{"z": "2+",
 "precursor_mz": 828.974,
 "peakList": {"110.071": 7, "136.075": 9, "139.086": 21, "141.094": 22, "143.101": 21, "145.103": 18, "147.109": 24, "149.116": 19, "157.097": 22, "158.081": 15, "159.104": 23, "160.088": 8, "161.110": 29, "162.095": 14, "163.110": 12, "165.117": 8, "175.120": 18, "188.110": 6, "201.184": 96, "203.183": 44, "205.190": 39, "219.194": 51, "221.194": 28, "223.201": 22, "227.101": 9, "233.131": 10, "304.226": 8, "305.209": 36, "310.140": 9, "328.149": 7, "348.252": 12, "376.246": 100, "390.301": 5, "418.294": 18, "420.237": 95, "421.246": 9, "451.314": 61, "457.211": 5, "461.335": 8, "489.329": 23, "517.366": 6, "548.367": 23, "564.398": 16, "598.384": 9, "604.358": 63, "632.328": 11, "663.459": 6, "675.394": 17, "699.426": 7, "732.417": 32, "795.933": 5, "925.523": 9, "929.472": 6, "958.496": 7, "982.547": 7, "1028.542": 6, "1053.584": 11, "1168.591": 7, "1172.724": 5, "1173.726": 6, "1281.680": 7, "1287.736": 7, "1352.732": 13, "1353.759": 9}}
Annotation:
* 451.314 = y1
* 598.384 = y2
* 699.426 = y3
* 925.523 = y5
* 982.547 = y6
* 1053.584 = y7
* 1168.591 = y8
* 1281.680 = y9
* 376.246 = b1
* 489.329 = b2
* 604.358 = b3
* 675.394 = b4
* 732.417 = b5
* 958.496 = b7
* 348.252 = a1
* 461.335 = a2
* 310.140 = int(PET-H2O)
* 328.149 = int(PET)
* 305.209 = intact tag
Ranked matches: {"[iTRAQ8plex]-AIDAGPETFK[iTRAQ8plex]": "near certain, 99%"}
Calculated monoisotopic mass: 1655.9344 Da
Intensity explained: 33%
Cleavages seen: 8 of 9
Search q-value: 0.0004
From protein: Clu domain-containing protein (PHATRDRAFT_43732, B7FT97)
Measured neutral mass: 1655.933 Da
Order taken from the database: P6-E7

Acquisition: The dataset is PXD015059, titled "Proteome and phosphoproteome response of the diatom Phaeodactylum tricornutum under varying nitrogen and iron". organism=Phaeodactylum tricornutum. Recorded for this sample: material: cells. Protein cleavage by trypsin. MS/MS acquired on LTQ Orbitrap Velos.